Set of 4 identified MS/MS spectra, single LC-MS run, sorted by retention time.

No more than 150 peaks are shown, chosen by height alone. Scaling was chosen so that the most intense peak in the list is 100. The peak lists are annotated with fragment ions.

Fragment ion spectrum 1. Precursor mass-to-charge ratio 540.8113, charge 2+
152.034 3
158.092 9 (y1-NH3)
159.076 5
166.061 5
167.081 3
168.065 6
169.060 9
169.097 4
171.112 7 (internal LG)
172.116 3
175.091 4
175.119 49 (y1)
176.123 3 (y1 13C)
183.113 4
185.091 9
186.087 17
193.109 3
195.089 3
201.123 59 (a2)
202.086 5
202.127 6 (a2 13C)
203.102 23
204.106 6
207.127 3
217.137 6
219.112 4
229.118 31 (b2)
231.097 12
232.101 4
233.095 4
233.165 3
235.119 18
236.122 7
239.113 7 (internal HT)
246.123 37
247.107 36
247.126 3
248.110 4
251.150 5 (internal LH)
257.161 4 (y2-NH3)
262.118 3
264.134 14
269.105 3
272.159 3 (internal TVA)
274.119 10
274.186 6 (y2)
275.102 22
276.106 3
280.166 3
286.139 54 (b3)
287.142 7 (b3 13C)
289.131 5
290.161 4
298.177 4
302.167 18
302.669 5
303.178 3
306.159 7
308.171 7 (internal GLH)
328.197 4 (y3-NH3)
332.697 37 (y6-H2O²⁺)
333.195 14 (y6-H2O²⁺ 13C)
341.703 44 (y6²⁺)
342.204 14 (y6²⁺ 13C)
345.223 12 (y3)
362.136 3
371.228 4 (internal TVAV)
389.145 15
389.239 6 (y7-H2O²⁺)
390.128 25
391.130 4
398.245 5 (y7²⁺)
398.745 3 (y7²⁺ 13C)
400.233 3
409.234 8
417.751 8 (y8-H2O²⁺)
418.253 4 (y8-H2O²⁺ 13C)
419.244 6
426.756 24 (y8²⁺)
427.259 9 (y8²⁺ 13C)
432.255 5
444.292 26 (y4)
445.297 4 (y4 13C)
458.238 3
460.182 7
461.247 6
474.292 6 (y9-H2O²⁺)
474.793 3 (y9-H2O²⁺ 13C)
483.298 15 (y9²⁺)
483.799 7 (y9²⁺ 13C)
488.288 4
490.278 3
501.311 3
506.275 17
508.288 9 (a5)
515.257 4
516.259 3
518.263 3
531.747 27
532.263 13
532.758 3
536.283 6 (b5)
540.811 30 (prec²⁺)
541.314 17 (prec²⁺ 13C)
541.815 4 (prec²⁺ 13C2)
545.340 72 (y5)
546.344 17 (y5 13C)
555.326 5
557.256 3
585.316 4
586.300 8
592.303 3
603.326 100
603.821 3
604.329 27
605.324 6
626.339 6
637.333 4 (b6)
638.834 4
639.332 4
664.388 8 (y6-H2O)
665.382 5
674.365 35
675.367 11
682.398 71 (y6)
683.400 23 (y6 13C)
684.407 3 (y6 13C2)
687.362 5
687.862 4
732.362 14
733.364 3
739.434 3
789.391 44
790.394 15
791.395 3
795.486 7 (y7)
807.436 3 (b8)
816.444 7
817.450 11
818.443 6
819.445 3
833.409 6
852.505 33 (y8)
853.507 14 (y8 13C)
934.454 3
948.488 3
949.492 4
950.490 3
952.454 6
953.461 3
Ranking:
1. DLGLHTVAVR (0.99)
Observed mass: 1079.608 Da
Probable co-eluting peptide: GQIGAFNTTEAAQSAR, 3+, precursor 541.26. Ions: 186.087 -> b2; 461.247 -> y4; 732.362 -> y7; 789.391 -> b8; 833.409 -> y8; 934.454 -> y9

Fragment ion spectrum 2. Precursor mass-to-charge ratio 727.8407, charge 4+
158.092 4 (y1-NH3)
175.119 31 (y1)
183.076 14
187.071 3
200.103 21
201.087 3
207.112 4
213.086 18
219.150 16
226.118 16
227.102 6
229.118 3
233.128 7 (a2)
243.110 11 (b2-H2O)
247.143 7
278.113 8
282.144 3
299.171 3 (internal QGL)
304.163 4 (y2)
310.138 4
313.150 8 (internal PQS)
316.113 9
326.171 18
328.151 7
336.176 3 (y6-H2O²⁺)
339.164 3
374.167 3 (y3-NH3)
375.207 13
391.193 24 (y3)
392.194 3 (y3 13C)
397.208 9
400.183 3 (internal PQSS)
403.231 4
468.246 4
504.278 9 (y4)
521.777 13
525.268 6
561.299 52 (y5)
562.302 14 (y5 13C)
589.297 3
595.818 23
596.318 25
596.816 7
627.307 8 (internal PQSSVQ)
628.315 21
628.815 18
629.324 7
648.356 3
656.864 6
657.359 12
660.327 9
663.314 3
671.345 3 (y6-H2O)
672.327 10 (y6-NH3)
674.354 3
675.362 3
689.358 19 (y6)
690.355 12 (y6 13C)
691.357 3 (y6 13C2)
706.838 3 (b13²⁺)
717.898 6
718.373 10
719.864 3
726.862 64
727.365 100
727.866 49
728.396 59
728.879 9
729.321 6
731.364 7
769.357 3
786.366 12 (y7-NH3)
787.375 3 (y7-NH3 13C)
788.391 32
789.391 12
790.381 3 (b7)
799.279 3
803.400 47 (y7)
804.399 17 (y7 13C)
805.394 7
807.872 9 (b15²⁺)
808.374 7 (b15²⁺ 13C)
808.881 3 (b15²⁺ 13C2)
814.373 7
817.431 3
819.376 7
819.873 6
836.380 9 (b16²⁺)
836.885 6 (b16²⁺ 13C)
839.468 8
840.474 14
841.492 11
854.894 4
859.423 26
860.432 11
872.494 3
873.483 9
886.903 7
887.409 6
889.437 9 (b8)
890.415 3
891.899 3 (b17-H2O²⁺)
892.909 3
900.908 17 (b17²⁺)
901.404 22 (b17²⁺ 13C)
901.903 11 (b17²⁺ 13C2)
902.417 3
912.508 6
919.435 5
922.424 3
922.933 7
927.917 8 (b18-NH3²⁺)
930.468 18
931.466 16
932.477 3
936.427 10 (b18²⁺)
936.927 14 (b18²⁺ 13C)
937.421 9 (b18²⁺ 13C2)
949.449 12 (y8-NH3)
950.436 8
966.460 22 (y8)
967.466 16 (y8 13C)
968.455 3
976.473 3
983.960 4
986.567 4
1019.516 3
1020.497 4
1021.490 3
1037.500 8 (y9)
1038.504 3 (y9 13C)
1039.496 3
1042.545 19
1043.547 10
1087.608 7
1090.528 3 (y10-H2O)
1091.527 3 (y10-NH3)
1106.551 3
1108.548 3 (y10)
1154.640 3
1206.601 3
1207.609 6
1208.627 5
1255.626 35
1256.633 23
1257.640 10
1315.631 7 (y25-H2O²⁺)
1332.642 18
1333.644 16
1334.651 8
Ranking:
1. YPQSSVQVIGHTDSDGEAAYNQGLSER (0.99)
Observed mass: 2907.334 Da

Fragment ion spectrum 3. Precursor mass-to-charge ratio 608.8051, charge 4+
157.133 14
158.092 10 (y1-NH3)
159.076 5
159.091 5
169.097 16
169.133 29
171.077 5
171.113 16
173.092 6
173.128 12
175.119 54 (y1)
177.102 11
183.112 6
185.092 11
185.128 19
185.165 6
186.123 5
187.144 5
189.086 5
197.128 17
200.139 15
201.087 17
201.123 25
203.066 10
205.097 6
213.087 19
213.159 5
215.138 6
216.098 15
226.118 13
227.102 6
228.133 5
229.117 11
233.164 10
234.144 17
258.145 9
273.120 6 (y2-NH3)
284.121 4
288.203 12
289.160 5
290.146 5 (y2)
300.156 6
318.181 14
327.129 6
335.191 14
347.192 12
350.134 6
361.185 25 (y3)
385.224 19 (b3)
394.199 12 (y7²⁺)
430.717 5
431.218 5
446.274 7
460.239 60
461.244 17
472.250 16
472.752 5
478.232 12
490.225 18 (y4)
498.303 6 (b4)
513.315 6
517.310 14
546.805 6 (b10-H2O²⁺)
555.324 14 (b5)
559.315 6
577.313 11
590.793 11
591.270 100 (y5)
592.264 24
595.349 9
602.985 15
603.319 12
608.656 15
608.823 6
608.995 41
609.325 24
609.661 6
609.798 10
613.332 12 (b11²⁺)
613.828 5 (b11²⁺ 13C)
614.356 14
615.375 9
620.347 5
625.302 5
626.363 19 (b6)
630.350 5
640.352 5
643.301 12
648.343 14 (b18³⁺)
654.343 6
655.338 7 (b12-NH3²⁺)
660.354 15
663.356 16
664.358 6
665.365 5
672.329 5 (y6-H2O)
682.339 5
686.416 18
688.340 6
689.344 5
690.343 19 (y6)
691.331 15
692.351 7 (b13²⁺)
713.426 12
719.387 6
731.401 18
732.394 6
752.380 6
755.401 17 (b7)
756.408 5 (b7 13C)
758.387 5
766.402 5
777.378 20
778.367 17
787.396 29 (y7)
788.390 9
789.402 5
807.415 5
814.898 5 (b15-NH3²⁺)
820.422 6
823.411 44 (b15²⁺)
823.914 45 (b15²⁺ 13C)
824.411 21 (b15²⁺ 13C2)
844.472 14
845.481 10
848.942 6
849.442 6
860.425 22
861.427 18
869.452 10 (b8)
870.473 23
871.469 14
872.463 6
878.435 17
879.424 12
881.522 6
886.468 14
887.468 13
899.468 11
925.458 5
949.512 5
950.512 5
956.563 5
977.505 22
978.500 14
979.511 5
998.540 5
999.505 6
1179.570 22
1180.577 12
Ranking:
1. RLDLGAENKLDTGFDPVTEADR (0.99)
Observed mass: 2431.191 Da
Probable co-eluting peptide: KGFIAKPDFTQIMAEK, 3+, precursor 608.66. Ions: 186.123 -> b2; 347.192 -> y3; 446.274 -> b4; 478.232 -> y4; 517.310 -> b5; 820.422 -> y7; 1179.570 -> y10

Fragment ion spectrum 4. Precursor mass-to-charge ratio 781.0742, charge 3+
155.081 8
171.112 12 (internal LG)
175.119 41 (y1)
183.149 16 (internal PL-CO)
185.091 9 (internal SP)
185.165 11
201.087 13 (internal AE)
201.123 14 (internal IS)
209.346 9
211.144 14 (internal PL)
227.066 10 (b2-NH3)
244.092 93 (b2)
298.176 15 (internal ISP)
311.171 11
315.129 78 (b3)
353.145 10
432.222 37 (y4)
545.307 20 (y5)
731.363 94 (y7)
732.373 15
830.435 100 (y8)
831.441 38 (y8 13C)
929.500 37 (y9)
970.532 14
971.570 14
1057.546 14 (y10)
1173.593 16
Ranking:
1. DQAISMISPLIDQVVGELGAER (0.90)
Observed mass: 2340.201 Da

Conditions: The study covers Alteromonas macleodii and Ruegeria pomeroyi DSS-3. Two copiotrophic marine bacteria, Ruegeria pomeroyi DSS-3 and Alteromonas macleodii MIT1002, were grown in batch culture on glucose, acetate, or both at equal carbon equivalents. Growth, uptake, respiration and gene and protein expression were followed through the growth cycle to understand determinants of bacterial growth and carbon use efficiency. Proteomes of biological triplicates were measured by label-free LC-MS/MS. Conditions of this sample: strain: DSS-3; material: cells; medium: acetate. Enzyme: trypsin. The mass spectrometer used for acquisition was Orbitrap Fusion.